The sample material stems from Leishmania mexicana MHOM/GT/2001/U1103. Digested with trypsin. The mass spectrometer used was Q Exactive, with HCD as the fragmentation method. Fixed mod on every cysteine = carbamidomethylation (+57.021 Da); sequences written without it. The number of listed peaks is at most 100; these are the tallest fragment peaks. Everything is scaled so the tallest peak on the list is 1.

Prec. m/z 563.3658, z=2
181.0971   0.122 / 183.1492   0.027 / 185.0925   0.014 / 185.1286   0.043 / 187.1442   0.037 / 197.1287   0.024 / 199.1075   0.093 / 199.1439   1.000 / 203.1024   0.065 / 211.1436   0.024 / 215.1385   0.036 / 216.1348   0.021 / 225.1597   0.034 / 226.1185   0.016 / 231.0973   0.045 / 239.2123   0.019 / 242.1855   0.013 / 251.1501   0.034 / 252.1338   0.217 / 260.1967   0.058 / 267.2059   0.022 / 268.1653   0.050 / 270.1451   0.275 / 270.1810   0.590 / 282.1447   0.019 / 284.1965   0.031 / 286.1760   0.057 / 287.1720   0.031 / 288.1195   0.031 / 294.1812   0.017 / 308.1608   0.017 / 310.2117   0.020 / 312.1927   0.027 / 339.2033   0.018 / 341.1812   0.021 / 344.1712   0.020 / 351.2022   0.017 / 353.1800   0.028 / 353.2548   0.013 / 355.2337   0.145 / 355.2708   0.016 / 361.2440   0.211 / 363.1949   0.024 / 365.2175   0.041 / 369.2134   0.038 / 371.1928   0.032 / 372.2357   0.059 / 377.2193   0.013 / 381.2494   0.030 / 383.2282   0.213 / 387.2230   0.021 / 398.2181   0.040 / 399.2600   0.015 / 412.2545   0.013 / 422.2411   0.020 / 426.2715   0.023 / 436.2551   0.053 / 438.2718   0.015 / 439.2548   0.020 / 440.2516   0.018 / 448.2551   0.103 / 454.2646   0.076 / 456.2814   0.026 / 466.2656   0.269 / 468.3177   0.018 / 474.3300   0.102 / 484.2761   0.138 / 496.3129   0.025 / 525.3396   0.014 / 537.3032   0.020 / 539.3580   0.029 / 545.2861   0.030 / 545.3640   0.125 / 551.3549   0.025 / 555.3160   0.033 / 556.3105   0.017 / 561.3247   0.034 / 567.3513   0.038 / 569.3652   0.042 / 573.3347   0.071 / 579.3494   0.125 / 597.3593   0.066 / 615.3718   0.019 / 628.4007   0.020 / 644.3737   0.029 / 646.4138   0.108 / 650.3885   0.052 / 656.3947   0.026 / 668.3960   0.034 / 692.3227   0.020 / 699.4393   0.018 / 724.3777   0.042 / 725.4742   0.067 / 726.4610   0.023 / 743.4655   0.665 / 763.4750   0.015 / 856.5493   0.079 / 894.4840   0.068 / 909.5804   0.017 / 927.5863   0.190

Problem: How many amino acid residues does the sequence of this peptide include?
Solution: It has 11 residues.

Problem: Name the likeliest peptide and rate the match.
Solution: VVALPTALTLK
Match confidence: near certain, 99%

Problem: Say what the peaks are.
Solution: {"internal PT-H2O": 181.10, "internal LP-CO": 183.15, "internal AL": 185.13, "internal LT-CO": 187.14, "internal LT-H2O": 197.13, "internal PT": 199.11, "b2": 199.14, "internal LP": 211.14, "internal LT": 215.14, "a3": 242.19, "internal PTA-H2O": 252.13, "y2": 260.20, "internal TAL-H2O": 268.17, "internal PTA": 270.15, "b3": 270.18, "internal VAL": 284.20, "internal TAL": 286.18, "internal LPT-H2O": 294.18, "internal LPT": 312.19, "y3": 361.24, "y7++": 372.24, "internal VALP": 381.25, "internal ALPT": 383.23, "internal TALT": 387.22, "internal ALTL": 399.26, "y4": 474.33, "internal PTALT": 484.28, "y5": 545.36, "internal PTALTL": 597.36, "y6-H2O": 628.40, "y6": 646.41, "y7": 743.47, "y8": 856.55, "y9-H2O": 909.58, "y9": 927.59}
Looks chimeric with: LHFFM(ox)M(ox)GFAPLTSR, 3+, precursor 562.94. Ions: b2 251.15, b3 398.22, b4 545.29, y5 573.33, y6 644.37, b5 692.32